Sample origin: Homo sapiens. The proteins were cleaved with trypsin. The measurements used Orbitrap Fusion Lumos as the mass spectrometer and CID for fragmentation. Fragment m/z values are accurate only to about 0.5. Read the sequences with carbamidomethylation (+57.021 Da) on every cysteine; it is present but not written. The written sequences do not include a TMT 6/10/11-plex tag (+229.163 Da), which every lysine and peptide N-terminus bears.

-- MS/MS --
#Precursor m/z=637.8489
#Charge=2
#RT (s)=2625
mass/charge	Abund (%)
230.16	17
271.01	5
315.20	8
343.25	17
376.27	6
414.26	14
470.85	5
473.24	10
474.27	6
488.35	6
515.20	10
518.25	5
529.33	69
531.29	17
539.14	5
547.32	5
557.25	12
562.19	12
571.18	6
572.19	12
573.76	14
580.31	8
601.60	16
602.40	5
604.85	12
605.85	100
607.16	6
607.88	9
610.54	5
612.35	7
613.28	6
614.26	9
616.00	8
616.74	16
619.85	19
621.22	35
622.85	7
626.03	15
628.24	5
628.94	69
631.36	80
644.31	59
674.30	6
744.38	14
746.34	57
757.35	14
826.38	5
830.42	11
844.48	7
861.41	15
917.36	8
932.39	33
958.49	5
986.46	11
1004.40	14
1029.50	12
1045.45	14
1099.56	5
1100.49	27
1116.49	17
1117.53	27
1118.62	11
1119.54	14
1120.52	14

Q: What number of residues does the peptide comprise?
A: Peptide length = 10 residues.

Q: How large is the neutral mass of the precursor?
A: 1273.683 Da. Working: subtract the proton mass 1.00728 from the m/z, then multiply by 2.

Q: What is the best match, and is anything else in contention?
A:
1. LADDLSNAAR, probability 99%

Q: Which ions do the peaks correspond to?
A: 315.20 (a1) | 343.25 (b1) | 414.26 (b2) | 518.25 (y5) | 529.33 (b3) | 614.26 (y6-NH3) | 628.94 (precursor-H2O++) | 631.36 (y6) | 644.31 (b4) | 746.34 (y7) | 757.35 (b5) | 826.38 (b6-H2O) | 844.48 (b6) | 861.41 (y8) | 932.39 (y9) | 958.49 (b7) | 1029.50 (b8) | 1100.49 (b9)